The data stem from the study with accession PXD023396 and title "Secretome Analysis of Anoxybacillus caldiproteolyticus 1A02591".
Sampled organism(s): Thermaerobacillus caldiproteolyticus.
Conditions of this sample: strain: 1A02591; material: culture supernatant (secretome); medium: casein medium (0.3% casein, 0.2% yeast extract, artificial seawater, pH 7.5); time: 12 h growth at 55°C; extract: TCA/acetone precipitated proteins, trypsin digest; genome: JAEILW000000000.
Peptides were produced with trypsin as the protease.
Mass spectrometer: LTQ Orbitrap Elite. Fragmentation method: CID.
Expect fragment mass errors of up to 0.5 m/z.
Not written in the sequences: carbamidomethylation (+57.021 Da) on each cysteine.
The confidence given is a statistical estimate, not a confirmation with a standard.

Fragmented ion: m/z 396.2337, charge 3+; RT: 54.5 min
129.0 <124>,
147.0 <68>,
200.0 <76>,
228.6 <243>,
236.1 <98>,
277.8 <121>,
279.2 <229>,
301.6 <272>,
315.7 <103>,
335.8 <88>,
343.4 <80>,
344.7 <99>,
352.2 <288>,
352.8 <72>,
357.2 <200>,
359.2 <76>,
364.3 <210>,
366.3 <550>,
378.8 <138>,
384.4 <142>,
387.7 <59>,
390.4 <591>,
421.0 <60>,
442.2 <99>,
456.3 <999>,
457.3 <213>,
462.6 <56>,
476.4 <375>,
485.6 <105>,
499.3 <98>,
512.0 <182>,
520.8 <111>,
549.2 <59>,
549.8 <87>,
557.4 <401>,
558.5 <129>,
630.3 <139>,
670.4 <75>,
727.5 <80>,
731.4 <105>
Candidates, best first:
1. AKELGMTPLVK - 0.99
Mods: none
Precursor error: +0.1 ppm
Bonds covered: 7 of 10
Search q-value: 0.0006
Species: Thermaerobacillus caldiproteolyticus
Precursor neutral mass: 1185.679 Da
Order not fixed by the main ion series: A1-K2, E3-L4, L9-V10
Peak assignments:
- y1, 147.0
- b2, 200.0
- y5++, 279.2
- b6++, 315.7
- y6-H2O++, 335.8
- y6++, 344.7
- b7-H2O++, 357.2
- y3, 359.2
- y7-H2O++, 364.3
- b7++, 366.3
- prec-H2O+++, 390.4
- y8-H2O++, 421.0
- b4, 442.2
- y4, 456.3
- y4 isotope, 457.3
- b5, 499.3
- b10-H2O++, 512.0
- b10++, 520.8
- y5, 557.4
- b6, 630.3
- y6-H2O, 670.4
- b7, 731.4